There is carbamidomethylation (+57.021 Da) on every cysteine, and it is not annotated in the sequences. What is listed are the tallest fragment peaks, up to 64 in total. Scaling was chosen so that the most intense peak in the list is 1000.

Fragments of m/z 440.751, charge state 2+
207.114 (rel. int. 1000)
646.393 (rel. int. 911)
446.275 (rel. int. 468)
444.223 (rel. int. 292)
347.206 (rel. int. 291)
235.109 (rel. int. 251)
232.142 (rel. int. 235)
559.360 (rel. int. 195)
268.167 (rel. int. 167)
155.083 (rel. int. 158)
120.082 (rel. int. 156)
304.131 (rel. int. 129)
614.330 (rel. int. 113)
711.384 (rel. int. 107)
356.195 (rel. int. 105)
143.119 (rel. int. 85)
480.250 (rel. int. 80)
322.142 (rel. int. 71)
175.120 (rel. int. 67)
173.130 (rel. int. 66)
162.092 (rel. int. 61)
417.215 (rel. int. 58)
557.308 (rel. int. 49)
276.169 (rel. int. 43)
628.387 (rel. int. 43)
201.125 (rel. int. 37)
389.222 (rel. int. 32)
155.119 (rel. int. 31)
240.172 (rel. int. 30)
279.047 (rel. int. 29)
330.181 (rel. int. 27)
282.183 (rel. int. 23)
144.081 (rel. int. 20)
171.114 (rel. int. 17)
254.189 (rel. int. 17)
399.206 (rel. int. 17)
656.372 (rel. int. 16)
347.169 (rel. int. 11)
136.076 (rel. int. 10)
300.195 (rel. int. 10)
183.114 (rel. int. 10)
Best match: SFSLVATR - 0.99
Chemical formula: C39H65N11O12 | Monoisotopic mass: 879.4814 Da | Bond coverage: 6 of 7 | Protein: Tropomodulin-4 (TMOD4, Q9NZQ9) | Protein positions: 228-235 | Taxon: Homo sapiens | Order not shown by the fragments: S1-F2
Fragment ions: 120.08 -> imm F; 143.12 -> int. VA-CO; 171.11 -> int. VA; 173.13 -> int. SL-CO; 175.12 -> y1; 183.11 -> int. SL-H2O; 201.13 -> int. SL; 207.11 -> a2; 235.11 -> b2; 276.17 -> y2; 282.18 -> int. SLV-H2O; 300.20 -> int. SLV; 304.13 -> b3-H2O; 322.14 -> b3; 330.18 -> y3-NH3; 347.21 -> y3; 417.22 -> b4-H2O; 446.28 -> y4; 559.36 -> y5; 628.39 -> y6-H2O; 646.39 -> y6

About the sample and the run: The biological material was derived from Homo sapiens. Digest: trypsin. Fragmentation was done with HCD.